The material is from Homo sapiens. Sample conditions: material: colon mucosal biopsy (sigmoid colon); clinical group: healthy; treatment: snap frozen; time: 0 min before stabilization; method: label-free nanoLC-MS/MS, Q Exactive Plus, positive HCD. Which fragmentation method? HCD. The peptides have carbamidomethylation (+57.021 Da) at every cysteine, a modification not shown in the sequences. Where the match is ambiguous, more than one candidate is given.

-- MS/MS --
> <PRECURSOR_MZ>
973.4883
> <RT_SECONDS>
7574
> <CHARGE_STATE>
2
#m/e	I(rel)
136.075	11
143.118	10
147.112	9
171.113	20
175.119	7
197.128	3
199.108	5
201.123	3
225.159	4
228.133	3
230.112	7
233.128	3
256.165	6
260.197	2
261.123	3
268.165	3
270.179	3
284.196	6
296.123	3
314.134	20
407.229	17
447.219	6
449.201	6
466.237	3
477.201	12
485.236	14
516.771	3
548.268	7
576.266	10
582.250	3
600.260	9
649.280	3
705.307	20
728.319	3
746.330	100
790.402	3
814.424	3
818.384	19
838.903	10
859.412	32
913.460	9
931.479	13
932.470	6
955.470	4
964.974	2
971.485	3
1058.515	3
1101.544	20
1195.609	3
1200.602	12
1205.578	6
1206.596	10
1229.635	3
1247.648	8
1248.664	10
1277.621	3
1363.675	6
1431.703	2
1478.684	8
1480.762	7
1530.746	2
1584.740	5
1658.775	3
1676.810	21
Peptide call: GLVPTDYVEILPSDGKDQ (99%)
PTMs: none
Chemical formula: C86H136N20O31
Calculated monoisotopic mass: 1944.9680 Da
Precursor mass error: -3.1 ppm
Intensity explained: 64%
Cleavages seen: 10 of 17
Taxon: Homo sapiens
Peak identities:
136.075 imm. Y
143.118 a2
171.113 b2
197.128 VP internal
199.108 PT internal
270.179 b3
296.123 PTD-18 internal
314.134 PTD internal
447.219 y4
477.201 PTDY internal
485.236 PSDGK internal
576.266 PTDYV internal
600.260 PSDGKD internal
649.280 y6
705.307 PTDYVE internal
728.319 y7-18
746.330 y7
838.903 y15^2+
859.412 y8
955.470 y9-17
964.974 parent-17^2+
1101.544 y10
1200.602 y11
1363.675 y12
1478.684 y13
1658.775 y15-18
1676.810 y15